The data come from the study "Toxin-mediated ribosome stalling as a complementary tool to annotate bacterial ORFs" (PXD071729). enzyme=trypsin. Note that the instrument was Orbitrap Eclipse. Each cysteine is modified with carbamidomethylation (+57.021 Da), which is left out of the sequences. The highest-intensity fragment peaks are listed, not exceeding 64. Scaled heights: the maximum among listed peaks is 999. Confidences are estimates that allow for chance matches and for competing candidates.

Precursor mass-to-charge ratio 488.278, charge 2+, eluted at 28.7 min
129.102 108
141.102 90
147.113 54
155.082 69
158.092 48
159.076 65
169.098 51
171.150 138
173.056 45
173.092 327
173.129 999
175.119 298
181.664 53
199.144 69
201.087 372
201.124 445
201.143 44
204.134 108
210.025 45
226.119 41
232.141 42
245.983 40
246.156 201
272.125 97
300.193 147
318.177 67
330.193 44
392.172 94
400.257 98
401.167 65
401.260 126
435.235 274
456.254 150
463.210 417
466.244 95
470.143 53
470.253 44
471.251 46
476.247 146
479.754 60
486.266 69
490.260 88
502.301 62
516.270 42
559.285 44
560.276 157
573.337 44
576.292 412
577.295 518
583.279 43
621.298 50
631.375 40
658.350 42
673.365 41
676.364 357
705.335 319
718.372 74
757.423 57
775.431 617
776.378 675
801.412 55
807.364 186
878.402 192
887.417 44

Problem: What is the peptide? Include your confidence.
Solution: TVVVTGTNGK - 99%

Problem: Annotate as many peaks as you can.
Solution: 129.102 is y1-H2O | 147.113 is y1 | 173.129 is a2 | 201.124 is b2 | 204.134 is y2 | 300.193 is b3 | 318.177 is y3 | 476.247 is y5 | 559.285 is y6-H2O | 577.295 is y6 | 658.350 is y7-H2O | 676.364 is y7 | 757.423 is y8-H2O | 775.431 is y8
Looks chimeric with: AEAEIACGR (2+, m/z 488.73): 175.119 is y1 | 201.087 is b2 | 232.141 is y2 | 272.125 is b3 | 392.172 is y3 | 401.167 is b4 | 463.210 is y4 | 576.292 is y5 | 705.335 is y6 | 776.378 is y7